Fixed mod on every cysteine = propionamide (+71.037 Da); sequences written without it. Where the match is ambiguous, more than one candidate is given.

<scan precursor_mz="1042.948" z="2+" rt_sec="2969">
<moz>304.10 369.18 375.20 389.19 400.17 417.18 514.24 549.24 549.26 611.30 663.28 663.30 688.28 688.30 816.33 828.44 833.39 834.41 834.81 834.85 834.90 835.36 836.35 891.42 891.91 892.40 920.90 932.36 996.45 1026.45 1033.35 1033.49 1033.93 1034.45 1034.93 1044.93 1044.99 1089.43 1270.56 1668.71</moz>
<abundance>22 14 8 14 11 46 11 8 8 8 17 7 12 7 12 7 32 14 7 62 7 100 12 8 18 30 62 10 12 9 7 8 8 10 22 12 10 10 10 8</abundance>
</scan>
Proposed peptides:
  CELPCQDGTYGLNCAER: 99%
Modifications: only the fixed ones
Formula: C84H133N25O31S3
Calculated monoisotopic mass: 2083.8761 Da
Intensity explained: 60%
Backbone bonds with an ion: 11 of 16
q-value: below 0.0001
Identified fragments:
  304.10 b2
  375.20 y3
  389.19 a3
  400.17 int PCQ
  417.18 b3
  514.24 b4
  549.24 y4
  549.26 y9(2+)
  663.28 y5
  688.28 b5
  816.33 b6
  833.39 y7
  834.85 y14(2+)
  835.36 y14(2+) 13C
  891.42 y15(2+)
  996.45 y8
  1033.93 prec-H2O(2+)
  1034.45 prec-NH3(2+)
  1089.43 b9
  1668.71 y14

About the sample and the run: Organism(s): Homo sapiens. Recorded for this sample: material: cerebral cortex; clinical group: Alzheimer disease; extract: sarkosyl-insoluble fraction. Enzyme: trypsin. The data come from timsTOF Pro.